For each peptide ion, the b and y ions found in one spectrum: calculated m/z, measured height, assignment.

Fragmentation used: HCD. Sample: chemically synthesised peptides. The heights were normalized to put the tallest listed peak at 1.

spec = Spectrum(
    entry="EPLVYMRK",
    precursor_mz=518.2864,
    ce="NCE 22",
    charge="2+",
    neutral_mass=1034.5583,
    peak_list=[(147.113, 0.06, "y1"), (227.103, 0.03, "b2"), (303.214, 0.09, "y2"), (340.187, 0.06, "b3"), (348.697, 0.06, "y5++"), (405.239, 0.29, "y6++"), (434.254, 0.27, "y3"), (439.255, 0.11, "b4"), (445.234, 0.03, "b7++"), (453.765, 0.50, "y7++"), (597.318, 1.00, "y4"), (696.386, 0.34, "y5"), (809.470, 0.21, "y6"), (889.460, 0.06, "b7")]
)

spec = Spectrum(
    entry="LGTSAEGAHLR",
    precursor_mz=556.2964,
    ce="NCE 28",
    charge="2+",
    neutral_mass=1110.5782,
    peak_list=[(171.113, 0.23, "b2"), (175.119, 0.18, "y1"), (272.160, 0.22, "b3"), (288.203, 0.15, "y2"), (341.685, 0.04, "y6++"), (359.193, 0.06, "b4"), (377.204, 0.09, "y7++"), (420.720, 0.38, "y8++"), (425.262, 0.25, "y3"), (430.230, 0.08, "b5"), (471.244, 0.90, "y9++"), (496.299, 0.12, "y4"), (499.754, 0.74, "y10++"), (553.320, 1.00, "y5"), (559.272, 0.07, "b6"), (616.294, 0.01, "b7"), (682.363, 1.00, "y6"), (687.331, 0.03, "b8"), (753.400, 0.74, "y7"), (824.390, 0.09, "b9"), (840.432, 0.74, "y8"), (937.474, 0.08, "b10"), (941.480, 0.19, "y9"), (998.501, 0.31, "y10")]
)

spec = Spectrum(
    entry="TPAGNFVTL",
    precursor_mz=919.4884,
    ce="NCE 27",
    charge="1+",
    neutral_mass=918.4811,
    peak_list=[(199.108, 0.05, "b2"), (233.150, 0.04, "y2"), (270.145, 0.05, "b3"), (441.209, 0.29, "b5"), (588.278, 0.63, "b6"), (687.346, 1.00, "b7"), (788.394, 0.34, "b8"), (818.441, 0.10, "y8")]
)

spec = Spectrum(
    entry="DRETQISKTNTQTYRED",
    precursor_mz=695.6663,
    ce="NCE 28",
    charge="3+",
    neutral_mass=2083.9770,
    peak_list=[(134.045, 0.04, "y1"), (272.135, 0.08, "b2"), (315.646, 0.06, "b5++"), (372.188, 0.06, "b6++"), (401.178, 0.06, "b3"), (415.704, 0.18, "b7++"), (419.188, 0.22, "y3"), (479.751, 0.08, "b8++"), (502.226, 0.06, "b4"), (530.275, 0.60, "b9++"), (564.252, 0.09, "y9++"), (582.252, 0.36, "y4"), (587.297, 0.43, "b10++"), (628.299, 0.31, "y10++"), (630.284, 0.67, "b5"), (637.820, 0.12, "b11++"), (671.815, 0.46, "y11++"), (683.299, 0.95, "y5"), (701.850, 0.26, "b12++"), (728.357, 0.09, "y12++"), (743.368, 1.00, "b6"), (792.387, 0.06, "y13++"), (811.358, 0.60, "y6"), (830.400, 0.73, "b7"), (833.905, 0.08, "b14++"), (842.910, 0.08, "y14++"), (907.432, 0.06, "y15++"), (912.406, 0.66, "y7"), (958.495, 0.48, "b8"), (1026.449, 0.64, "y8"), (1127.496, 0.68, "y9"), (1255.591, 0.06, "y10"), (1342.623, 0.07, "y11")]
)

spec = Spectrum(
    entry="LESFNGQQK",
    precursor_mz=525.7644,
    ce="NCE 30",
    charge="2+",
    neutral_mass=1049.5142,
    peak_list=[(147.113, 0.15, "y1"), (243.134, 0.39, "b2"), (275.171, 0.06, "y2"), (330.166, 0.06, "b3"), (403.230, 0.02, "y3"), (460.251, 0.13, "y4"), (574.294, 0.21, "y5"), (721.363, 0.13, "y6"), (808.395, 1.00, "y7"), (904.416, 0.01, "b8"), (937.437, 0.21, "y8")]
)

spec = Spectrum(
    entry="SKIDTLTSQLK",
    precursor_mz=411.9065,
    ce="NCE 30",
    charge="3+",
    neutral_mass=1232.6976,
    peak_list=[(147.113, 0.25, "y1"), (216.134, 0.19, "b2"), (260.197, 0.21, "y2"), (288.671, 0.03, "y5++"), (329.218, 0.04, "b3"), (388.255, 0.04, "y3"), (444.245, 0.13, "b4"), (475.287, 0.43, "y4"), (545.293, 0.47, "b5"), (576.335, 1.00, "y5"), (658.377, 0.10, "b6"), (689.419, 0.05, "y6")]
)

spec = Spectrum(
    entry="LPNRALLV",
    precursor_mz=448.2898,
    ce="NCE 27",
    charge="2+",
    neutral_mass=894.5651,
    peak_list=[(118.086, 0.22, "y1"), (211.144, 0.04, "b2"), (231.170, 0.28, "y2"), (276.666, 0.09, "b5++"), (333.208, 0.48, "b6++"), (389.750, 0.17, "b7++"), (391.748, 1.00, "y7++"), (481.288, 0.03, "b4"), (552.325, 0.24, "b5"), (571.393, 0.02, "y5"), (665.409, 0.98, "b6"), (685.436, 0.26, "y6"), (778.493, 0.42, "b7"), (782.488, 0.61, "y7")]
)